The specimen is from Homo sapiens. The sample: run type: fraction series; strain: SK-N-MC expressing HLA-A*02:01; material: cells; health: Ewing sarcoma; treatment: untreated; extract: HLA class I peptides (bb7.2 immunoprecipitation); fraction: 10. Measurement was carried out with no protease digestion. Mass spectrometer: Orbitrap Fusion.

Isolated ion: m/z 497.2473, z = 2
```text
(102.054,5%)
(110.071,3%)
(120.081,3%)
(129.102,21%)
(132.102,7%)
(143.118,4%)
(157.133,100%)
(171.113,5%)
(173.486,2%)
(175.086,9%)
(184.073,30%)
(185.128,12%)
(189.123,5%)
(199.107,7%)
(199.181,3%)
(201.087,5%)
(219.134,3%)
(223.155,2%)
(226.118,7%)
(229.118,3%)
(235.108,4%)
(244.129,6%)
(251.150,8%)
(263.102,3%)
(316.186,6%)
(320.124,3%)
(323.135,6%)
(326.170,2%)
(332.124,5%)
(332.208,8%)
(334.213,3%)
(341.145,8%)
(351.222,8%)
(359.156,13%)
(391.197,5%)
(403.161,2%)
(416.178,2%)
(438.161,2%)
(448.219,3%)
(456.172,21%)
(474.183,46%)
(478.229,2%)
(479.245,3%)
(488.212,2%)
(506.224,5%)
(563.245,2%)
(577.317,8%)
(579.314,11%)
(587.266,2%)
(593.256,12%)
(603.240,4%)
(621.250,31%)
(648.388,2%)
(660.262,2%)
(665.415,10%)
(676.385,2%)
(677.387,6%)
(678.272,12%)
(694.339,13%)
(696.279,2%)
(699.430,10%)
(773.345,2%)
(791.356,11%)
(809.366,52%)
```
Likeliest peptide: AIDDKDFGL
Match probability: 99%
Also possible: none in contention
Modified residues: none
Chemical formula: C44H68N10O16
Monoisotopic mass: 992.4815 Da
Precursor mass error: -1.4 ppm
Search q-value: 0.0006
From protein: Protocadherin Fat 4 (FAT4, Q6V0I7)
Organism: Homo sapiens
Peak assignments:
```text
(102.054,5%) <unknown>
(110.071,3%) <unknown>
(120.081,3%) <immonium F>
(129.102,21%) <unknown>
(132.102,7%) <y1>
(143.118,4%) <unknown>
(157.133,100%) <a2>
(171.113,5%) <y2-H2O>
(173.486,2%) <unknown>
(175.086,9%) <unknown>
(184.073,30%) <unknown>
(185.128,12%) <b2>
(189.123,5%) <y2>
(199.107,7%) <unknown>
(199.181,3%) <unknown>
(201.087,5%) <unknown>
(219.134,3%) <unknown>
(223.155,2%) <unknown>
(226.118,7%) <unknown>
(229.118,3%) <unknown>
(235.108,4%) <unknown>
(244.129,6%) <unknown>
(251.150,8%) <unknown>
(263.102,3%) <unknown>
(316.186,6%) <unknown>
(320.124,3%) <DFG internal>
(323.135,6%) <unknown>
(326.170,2%) <unknown>
(332.124,5%) <unknown>
(332.208,8%) <unknown>
(334.213,3%) <unknown>
(341.145,8%) <unknown>
(351.222,8%) <unknown>
(359.156,13%) <DDK internal>
(391.197,5%) <KDF internal>
(403.161,2%) <unknown>
(416.178,2%) <unknown>
(438.161,2%) <unknown>
(448.219,3%) <KDFG internal>
(456.172,21%) <unknown>
(474.183,46%) <DDKD internal>
(478.229,2%) <unknown>
(479.245,3%) <unknown>
(488.212,2%) <unknown>
(506.224,5%) <DKDF internal>
(563.245,2%) <unknown>
(577.317,8%) <unknown>
(579.314,11%) <y5>
(587.266,2%) <unknown>
(593.256,12%) <unknown>
(603.240,4%) <unknown>
(621.250,31%) <unknown>
(648.388,2%) <unknown>
(660.262,2%) <unknown>
(665.415,10%) <unknown>
(676.385,2%) <unknown>
(677.387,6%) <unknown>
(678.272,12%) <unknown>
(694.339,13%) <y6>
(696.279,2%) <unknown>
(699.430,10%) <unknown>
(773.345,2%) <unknown>
(791.356,11%) <y7-H2O>
(809.366,52%) <y7>
```